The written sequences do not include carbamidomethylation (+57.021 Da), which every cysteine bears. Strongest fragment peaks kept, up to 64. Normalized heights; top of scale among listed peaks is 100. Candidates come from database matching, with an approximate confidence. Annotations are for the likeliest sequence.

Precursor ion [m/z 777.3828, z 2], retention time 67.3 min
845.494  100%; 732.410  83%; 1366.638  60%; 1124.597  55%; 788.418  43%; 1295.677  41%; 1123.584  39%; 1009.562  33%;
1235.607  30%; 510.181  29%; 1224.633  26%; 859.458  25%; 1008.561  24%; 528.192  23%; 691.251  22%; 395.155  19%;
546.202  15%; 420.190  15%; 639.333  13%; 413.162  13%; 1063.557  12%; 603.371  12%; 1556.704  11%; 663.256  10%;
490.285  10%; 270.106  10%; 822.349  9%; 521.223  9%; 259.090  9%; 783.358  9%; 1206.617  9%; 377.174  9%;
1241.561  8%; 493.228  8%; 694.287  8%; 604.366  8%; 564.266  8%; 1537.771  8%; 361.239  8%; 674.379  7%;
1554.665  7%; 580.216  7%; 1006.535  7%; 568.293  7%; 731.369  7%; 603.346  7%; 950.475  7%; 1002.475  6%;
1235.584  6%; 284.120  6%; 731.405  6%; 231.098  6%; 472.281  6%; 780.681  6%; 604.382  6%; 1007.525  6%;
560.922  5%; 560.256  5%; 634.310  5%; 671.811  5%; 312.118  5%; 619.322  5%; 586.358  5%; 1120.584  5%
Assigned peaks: 361.24 y(3), 490.29 y(4), 603.37 y(5), 732.41 y(6), 845.49 y(7), 1008.56 y(8), 1123.58 y(9), 1224.63 y(10), 1295.68 y(11), 259.09 b(2), 546.20 b(5), 822.35 b(7), 1206.62 y(10)-H2O, 639.33 y(11)-H2O^2, 312.12 b(3)-H2O, 413.16 b(4)-H2O, 528.19 b(5)-H2O, 691.25 b(6)-H2O, 231.10 a(2), 493.23 TDYL internal, 521.22 DYLE internal
What it could be:
#1 EEATDYLELETIK - near certain, 99%
PTMs: none | Formula: C68H108N14O27 | Precursor error: +0.1 ppm | Explained intensity: 47%

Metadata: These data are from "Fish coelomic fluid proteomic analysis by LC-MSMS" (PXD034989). The digestion used trypsin. The mass spectrometer was timsTOF Pro.